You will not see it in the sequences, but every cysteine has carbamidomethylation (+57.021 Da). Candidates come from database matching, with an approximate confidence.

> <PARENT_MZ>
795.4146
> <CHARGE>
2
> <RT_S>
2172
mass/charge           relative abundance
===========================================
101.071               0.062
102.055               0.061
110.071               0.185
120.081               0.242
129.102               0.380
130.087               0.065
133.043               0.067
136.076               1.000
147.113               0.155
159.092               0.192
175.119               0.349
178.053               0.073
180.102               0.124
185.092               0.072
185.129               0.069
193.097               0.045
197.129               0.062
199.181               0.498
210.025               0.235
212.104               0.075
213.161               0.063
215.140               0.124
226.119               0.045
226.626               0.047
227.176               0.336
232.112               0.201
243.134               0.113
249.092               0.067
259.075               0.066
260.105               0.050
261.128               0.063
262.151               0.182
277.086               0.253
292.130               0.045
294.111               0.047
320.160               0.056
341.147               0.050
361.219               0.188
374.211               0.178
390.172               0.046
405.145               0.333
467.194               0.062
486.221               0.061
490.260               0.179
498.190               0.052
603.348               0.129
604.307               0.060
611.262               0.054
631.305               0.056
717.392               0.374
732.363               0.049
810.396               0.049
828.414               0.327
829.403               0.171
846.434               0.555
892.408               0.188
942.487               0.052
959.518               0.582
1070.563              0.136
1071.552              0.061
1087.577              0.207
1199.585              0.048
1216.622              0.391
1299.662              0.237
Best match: IIM(ox)EQIENLEVSR
Assignment confidence: 0.99
PTMs: oxidation on M3; Error: +1.0 ppm; Share of listed intensity explained: 55%; Protein match: Tripartite motif-containing protein 42 (TRIM42, Q8IWZ5); Position in protein: 393-405; Species: Homo sapiens; Observed mass: 1588.815 Da; Order not fixed by the main ion series: none
Annotated peaks:
Imm-Q	101.071
Imm-E	102.055
y1	175.119
a2	199.181
int IE-CO	215.140
b2	227.176
int IE	243.134
int M(ox)E-CO	249.092
int M(ox)E-H2O	259.075
int IM(ox)	261.128
y2	262.151
int M(ox)E	277.086
y3	361.219
b3	374.211
int IM(ox)E	390.172
int M(ox)EQ	405.145
int ENLE	486.221
y4	490.260
y5	603.348
y6	717.392
y7-NH3	829.403
y7	846.434
y8-NH3	942.487
y8	959.518
y9	1087.577
y10-NH3	1199.585
y10	1216.622
y11-CH4SO	1299.662

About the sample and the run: The analysed material came from Homo sapiens. Sample conditions: material: ejaculated spermatozoa. Digested with trypsin. For these spectra the fragmentation method was HCD.